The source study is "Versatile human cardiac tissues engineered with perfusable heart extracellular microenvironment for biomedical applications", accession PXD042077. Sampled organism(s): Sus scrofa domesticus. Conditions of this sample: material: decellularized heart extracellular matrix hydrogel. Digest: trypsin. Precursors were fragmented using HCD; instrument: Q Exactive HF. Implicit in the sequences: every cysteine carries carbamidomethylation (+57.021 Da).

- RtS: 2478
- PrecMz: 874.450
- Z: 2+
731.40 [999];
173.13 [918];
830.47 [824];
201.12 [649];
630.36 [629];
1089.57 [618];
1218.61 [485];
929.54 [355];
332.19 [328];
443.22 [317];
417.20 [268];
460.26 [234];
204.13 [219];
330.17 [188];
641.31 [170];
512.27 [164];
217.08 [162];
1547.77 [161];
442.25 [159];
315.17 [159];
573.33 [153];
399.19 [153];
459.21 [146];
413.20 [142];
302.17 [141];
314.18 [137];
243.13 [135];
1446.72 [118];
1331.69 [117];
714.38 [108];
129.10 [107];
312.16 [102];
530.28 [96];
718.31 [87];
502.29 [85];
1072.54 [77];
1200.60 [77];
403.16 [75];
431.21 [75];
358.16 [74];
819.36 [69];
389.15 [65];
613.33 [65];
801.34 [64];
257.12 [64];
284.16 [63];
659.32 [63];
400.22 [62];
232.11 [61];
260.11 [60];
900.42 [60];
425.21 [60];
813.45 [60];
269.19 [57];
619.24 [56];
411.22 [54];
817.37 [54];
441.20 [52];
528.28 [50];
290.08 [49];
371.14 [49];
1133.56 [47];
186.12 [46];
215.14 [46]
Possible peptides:
  TVTDLECVVTGLQQGK - 0.99
Matched intensity: 92%
Cleavages seen: 13 of 15
Order taken from the database: T1-V2, G15-K16
Ions assigned: 731.40 [y7]; 173.13 [a2]; 830.47 [y8]; 201.12 [b2]; 630.36 [y6]; 1089.57 [y10]; 1218.61 [y11]; 929.54 [y9]; 332.19 [y3]; 443.22 [y4-NH3]; 417.20 [b4]; 460.26 [y4]; 204.13 [y2]; 330.17 [int(TDL)]; 641.31 [b6-H2O]; 512.27 [b5-H2O]; 217.08 [int(TD)]; 1547.77 [y14]; 315.17 [y3-NH3]; 573.33 [y5]; 399.19 [b4-H2O]; 459.21 [int(TDLE)]; 302.17 [b3]; 314.18 [y3-H2O]; 243.13 [int(LE)]; 1446.72 [y13]; 1331.69 [y12]; 714.38 [y7-NH3]; 129.10 [y1-H2O]; 312.16 [int(TDL-H2O)]; 530.28 [b5]; 502.29 [a5]; 1072.54 [y10-NH3]; 1200.60 [y11-H2O]; 403.16 [int(LEC)]; 358.16 [int(DLE)]; 819.36 [b7]; 389.15 [int(ECV)]; 613.33 [y6-NH3]; 801.34 [b7-H2O]; 257.12 [int(QQ)]; 284.16 [b3-H2O]; 659.32 [b6]; 232.11 [int(CV-CO)]; 260.11 [int(CV)]; 900.42 [b8-H2O]; 813.45 [y8-NH3]; 290.08 [int(EC)]; 371.14 [int(ECV-H2O)]; 186.12 [y2-H2O]; 215.14 [int(LE-CO)]